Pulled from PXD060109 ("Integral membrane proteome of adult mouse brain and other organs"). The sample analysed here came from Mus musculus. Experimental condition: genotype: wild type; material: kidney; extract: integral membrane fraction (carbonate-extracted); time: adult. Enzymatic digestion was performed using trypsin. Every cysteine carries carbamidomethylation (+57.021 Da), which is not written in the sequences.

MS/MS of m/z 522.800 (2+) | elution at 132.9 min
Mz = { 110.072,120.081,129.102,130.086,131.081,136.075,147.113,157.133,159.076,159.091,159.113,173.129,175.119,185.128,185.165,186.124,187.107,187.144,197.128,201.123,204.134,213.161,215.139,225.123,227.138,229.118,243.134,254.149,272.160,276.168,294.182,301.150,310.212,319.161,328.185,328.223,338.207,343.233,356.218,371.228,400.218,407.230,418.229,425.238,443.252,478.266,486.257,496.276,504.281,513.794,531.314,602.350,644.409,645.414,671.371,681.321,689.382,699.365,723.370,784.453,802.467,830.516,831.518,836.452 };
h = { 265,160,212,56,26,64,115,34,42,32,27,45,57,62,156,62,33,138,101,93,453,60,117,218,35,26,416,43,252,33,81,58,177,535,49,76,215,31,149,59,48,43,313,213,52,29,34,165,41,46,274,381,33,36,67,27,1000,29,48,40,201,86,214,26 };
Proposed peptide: LEIGAVEVSK, 55%
Measured neutral mass: 1043.585 Da
Fragment matches:
m/z 129.10: y1-H2O
m/z 130.09: y1-NH3
m/z 147.11: y1
m/z 215.14: a2
m/z 225.12: b2-H2O
m/z 243.13: b2
m/z 272.16: y5-H2O 2+
m/z 328.19: internal-VEV
m/z 328.22: a3
m/z 338.21: b3-H2O
m/z 356.22: b3
m/z 513.79: prec-H2O 2+
m/z 671.37: y7-H2O
m/z 689.38: y7
m/z 784.45: y8-H2O
m/z 802.47: y8